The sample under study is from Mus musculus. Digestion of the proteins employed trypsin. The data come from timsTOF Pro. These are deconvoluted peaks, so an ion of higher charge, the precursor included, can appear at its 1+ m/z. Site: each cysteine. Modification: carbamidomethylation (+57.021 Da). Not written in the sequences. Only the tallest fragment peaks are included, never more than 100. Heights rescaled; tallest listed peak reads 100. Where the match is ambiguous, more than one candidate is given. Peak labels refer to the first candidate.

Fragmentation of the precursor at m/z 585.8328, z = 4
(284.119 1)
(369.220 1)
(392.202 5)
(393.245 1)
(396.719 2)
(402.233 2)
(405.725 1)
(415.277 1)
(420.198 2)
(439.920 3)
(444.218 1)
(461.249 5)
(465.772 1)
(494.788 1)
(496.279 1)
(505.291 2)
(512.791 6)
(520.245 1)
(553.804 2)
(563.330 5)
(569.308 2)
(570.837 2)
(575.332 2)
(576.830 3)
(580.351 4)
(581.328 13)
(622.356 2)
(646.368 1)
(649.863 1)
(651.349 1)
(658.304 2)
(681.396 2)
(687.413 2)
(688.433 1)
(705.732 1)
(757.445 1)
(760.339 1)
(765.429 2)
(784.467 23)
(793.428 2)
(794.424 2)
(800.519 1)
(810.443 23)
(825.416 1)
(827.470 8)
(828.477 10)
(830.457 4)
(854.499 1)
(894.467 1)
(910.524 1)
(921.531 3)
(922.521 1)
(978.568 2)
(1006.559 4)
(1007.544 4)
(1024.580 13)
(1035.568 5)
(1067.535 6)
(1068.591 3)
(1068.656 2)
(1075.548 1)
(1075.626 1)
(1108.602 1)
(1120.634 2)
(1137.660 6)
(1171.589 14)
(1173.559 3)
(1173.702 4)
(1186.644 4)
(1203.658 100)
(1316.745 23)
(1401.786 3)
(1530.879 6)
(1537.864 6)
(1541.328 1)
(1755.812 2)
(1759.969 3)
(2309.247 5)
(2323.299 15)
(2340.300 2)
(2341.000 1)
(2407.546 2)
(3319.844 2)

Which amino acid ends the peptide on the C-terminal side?
Arginine (R)

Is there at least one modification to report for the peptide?
Reportable modification: yes; hydroxyisobutyrylation on K8.

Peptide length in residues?
The peptide is 20 residues long.

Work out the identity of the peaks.
461.249 (y4) | 687.413 (y6 +LL) | 784.467 (y7 +P) | 921.531 (y8 +H) | 1035.568 (y9 +N) | 553.804 (y10++ +A) | 1203.658 (y11 +P) | 1316.745 (y12 +L) | 1530.879 (y13 +K[hydroxyisobutyryl]) | 830.457 (y14++ +E) | 580.351 (b5) | 681.396 (b6 +T) | 810.443 (b7 +E) | 405.725 (b7++) | 1024.580 (b8 +K[hydroxyisobutyryl]) | 512.791 (b8++) | 1137.660 (b9 +L) | 827.470 (b14++) | 444.218 (y4-NH3) | 1186.644 (y11-NH3) | 649.863 (y12-H2O++) | 563.330 (b5-NH3) | 793.428 (b7-NH3) | 396.719 (b7-H2O++) | 1006.559 (b8-H2O) | 1007.544 (b8-NH3) | 1120.634 (b9-NH3) | 1401.786 (b12-H2O) | 581.328 (prec-H2O++++) | 2340.300 (prec) | 420.198 (internal PANH) | 794.424 (b7-NH3 isotope)

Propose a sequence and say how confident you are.
QVRPVTEK[hydroxyisobutyryl]LPANHPLLTGQR, strong, 90%